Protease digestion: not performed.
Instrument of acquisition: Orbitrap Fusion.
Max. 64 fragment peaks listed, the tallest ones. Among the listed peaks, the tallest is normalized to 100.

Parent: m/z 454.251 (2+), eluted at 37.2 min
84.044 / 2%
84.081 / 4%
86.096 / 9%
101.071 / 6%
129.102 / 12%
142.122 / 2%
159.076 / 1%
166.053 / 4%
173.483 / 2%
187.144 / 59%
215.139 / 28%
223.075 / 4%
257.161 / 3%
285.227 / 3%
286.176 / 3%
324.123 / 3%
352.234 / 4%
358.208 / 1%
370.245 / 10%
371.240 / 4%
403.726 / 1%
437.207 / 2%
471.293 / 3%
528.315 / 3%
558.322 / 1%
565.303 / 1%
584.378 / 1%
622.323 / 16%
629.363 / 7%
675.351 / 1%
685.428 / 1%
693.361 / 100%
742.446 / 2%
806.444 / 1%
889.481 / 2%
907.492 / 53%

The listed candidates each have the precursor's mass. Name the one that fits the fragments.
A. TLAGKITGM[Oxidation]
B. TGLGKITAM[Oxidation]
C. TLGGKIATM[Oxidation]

A
Count the b and y ions that match: 15 for A, 5 for B and 6 for C.

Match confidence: high
Peak annotations: 84.081 is imm K-NH3, 86.096 is imm L/I, 159.076 is y2-CH4SO, 166.053 is y1, 187.144 is a2, 215.139 is b2, 223.075 is y2, 257.161 is AGK internal, 286.176 is b3, 324.123 is y3, 370.245 is LAGK internal, 403.726 is y8++, 437.207 is y4, 471.293 is b5, 558.322 is y6-CH4SO, 565.303 is y5, 584.378 is b6, 622.323 is y6, 629.363 is y7-CH4SO, 675.351 is y7-H2O, 685.428 is b7, 693.361 is y7, 742.446 is b8, 806.444 is y8, 907.492 is precursor